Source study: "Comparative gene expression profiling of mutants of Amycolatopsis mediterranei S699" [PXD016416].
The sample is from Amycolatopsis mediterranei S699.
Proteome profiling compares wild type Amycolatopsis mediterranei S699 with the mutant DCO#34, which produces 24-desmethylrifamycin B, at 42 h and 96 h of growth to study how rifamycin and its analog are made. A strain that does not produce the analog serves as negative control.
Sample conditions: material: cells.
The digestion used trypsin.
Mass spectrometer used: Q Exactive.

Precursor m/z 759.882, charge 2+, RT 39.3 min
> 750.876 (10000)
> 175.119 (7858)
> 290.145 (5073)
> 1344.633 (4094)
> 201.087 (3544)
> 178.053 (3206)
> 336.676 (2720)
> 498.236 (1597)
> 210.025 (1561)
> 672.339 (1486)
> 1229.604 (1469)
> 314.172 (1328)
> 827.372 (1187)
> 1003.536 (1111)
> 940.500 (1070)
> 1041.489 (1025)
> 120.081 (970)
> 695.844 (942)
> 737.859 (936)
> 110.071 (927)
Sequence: EALFTLGDRPEDR
Confidence in the match: confident, 99%
Mods: none
Calculated mass: 1517.7474 Da
Explained intensity: 78%
Cleavages seen: 6 of 12
Protein: FO synthase (fbiC, A0A9R0P3F5)
Location: 122-134
Species: Amycolatopsis mediterranei
Precursor neutral mass: 1517.749 Da
Stretches of unproven order: E1-A2, F4-D8, P10-E11
Peak assignments: p-18^2 = 750.876 | y1 = 175.119 | y2 = 290.145 | b12 = 1344.633 | b2 = 201.087 | y4-18 = 498.236 | y5 = 672.339 | b11 = 1229.604 | b3 = 314.172 | y7-17 = 827.372 | b9 = 1003.536 | y9-17 = 1041.489 | imm F = 120.081